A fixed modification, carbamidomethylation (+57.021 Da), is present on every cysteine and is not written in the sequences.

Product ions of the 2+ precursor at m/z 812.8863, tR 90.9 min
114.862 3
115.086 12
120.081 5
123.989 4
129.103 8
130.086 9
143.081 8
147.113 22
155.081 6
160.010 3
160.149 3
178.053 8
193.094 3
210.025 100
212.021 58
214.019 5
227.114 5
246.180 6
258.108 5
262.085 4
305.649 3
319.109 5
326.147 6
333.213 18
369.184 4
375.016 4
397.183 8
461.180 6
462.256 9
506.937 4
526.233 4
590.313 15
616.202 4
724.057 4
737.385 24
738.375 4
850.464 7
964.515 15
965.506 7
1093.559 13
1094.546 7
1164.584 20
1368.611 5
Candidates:
1. AAGGGM(ox)AENLFQESVK | high, 99%
Modified residues: oxidation on M6
Theoretical neutral mass: 1623.7563 Da
Cleavages seen: 11 of 15
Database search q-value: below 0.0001
Protein match: Uncharacterized protein (LtaPh_1504100, A0A640KC04)
Location: 646-661
Species: Leishmania tarentolae
Observed mass: 1623.758 Da
Fragment assignments: 115.086 (a2); 120.081 (imm. F); 129.103 (y1-18); 130.086 (y1-17); 143.081 (b2); 147.113 (y1); 246.180 (y2); 262.085 (int. GGM(ox)); 319.109 (int. GGGM(ox)); 333.213 (y3); 397.183 (b6-64); 461.180 (b6); 462.256 (y4); 590.313 (y5); 737.385 (y6); 850.464 (y7); 964.515 (y8); 1093.559 (y9); 1164.584 (y10)

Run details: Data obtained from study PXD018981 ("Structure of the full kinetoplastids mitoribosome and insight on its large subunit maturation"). Species listed for the study: Leishmania tarentolae and Trypanosoma cruzi cruzi. The proteins had been digested by trypsin. Data were collected on Q Exactive.